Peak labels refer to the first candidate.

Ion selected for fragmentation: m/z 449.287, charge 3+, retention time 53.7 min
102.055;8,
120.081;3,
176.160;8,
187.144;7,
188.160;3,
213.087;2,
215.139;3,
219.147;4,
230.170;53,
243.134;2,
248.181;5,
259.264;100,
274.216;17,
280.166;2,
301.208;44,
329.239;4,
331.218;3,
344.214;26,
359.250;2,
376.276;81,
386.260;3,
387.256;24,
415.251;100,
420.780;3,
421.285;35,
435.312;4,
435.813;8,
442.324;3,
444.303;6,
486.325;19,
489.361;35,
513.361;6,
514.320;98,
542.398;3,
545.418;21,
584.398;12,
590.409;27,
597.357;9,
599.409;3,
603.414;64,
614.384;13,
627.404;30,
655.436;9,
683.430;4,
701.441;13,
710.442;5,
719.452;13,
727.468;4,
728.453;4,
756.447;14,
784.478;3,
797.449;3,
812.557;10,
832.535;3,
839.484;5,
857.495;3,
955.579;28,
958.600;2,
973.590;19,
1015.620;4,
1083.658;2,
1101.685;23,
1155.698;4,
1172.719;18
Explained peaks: {"y1 +K[+229.1629]": 376.276, "y2 +L": 489.361, "y3 +T": 590.409, "y4 +E": 719.452, "y5 +I": 832.535, "b1 +[+229.1629]-N": 344.214, "b2 +A": 415.251, "b3 +V": 514.320, "b4 +I": 627.404, "b5 +E": 756.447, "b6 +T": 857.495, "y1-NH3": 359.250, "y4-H2O": 701.441, "b6-H2O": 839.484, "a2": 387.256, "a3": 486.325, "a4": 599.409, "a5": 728.453, "internal TL-CO": 187.144, "internal TL": 215.139, "internal IE": 243.134, "imm(E)": 102.055, "cleaved tag": 230.170}
Best hit: [+229.1629]-NAVIETLK[+229.1629]
Est. probability: 99%
Mods: a TMT 6/10/11-plex tag on the N-terminus and a TMT 6/10/11-plex tag on K8
Monoisotopic mass: 1344.8382 Da
Matched intensity: 52%
Backbone bonds with an ion: 7 of 7
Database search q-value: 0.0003
Observed mass: 1344.839 Da
Residues whose order the peaks leave open: none

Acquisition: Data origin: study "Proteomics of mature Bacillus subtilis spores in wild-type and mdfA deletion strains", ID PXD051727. Derived from Bacillus subtilis PY79. Protease used: trypsin. The measurements were made on Orbitrap Fusion.